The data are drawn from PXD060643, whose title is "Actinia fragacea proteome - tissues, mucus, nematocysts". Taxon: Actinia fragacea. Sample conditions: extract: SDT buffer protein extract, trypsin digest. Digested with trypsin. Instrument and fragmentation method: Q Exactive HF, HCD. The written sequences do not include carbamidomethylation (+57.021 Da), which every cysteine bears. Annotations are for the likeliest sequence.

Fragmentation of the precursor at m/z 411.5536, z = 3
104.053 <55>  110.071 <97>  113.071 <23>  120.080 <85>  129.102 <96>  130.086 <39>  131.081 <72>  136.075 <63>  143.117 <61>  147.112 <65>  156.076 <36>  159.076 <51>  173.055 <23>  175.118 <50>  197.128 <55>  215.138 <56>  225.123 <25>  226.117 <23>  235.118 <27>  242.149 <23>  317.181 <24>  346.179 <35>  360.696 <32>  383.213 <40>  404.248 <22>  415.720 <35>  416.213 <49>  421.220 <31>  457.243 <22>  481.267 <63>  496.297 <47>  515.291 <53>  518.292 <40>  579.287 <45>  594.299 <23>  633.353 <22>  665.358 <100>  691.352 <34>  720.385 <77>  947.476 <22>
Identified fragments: y1 +R at 175.118, y3 +HA at 383.213, y4 +L at 496.297, y5 +H at 633.353, y5^2+ at 317.181, y6 +S at 720.385, y6^2+ at 360.696, y8^2+ +LQ at 481.267, b2 +DG at 173.055, y7-H2O^2+ at 415.720, y7-NH3^2+ at 416.213, imm. H at 110.071
Matches:
1) DGVLQSHLHAR (99%)
Modifications: none | Molecular formula: C52H85N19O16 | Theoretical neutral mass: 1231.6422 Da | Share of listed intensity explained: 30% | Bonds covered: 7 of 10 | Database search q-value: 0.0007